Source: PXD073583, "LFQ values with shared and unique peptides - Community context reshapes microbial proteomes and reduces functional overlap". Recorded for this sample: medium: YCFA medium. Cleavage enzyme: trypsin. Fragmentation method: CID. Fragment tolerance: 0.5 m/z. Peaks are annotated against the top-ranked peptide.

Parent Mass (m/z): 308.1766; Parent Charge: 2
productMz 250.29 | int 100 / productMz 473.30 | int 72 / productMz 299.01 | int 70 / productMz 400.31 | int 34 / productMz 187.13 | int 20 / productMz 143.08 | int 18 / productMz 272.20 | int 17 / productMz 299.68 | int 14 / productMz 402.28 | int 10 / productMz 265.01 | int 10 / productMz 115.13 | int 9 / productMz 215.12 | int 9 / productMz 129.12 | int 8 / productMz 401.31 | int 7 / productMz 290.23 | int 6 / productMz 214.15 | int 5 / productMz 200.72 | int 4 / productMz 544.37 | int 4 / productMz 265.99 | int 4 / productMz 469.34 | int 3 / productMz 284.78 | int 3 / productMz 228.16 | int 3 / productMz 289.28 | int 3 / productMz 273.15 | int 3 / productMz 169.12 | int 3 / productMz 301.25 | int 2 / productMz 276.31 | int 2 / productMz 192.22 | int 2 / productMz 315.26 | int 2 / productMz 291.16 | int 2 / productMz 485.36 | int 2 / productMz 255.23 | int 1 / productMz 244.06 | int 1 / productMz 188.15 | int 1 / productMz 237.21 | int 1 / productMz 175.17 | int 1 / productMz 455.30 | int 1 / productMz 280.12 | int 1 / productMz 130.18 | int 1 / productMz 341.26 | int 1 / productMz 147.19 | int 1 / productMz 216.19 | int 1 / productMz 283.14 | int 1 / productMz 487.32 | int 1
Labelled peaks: 402.28 is y4, 473.30 is y5, 544.37 is y6, 143.08 is b2, 214.15 is b3, 301.25 is b4, 469.34 is b6, 129.12 is y1-H2O, 115.13 is a2, 299.01 is prec-H2O 2+
Possible peptides:
1) AAASAPK | secure, 99%
Precursor error: -0.2 ppm; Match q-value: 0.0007; Residues the ladder does not order: A5-P6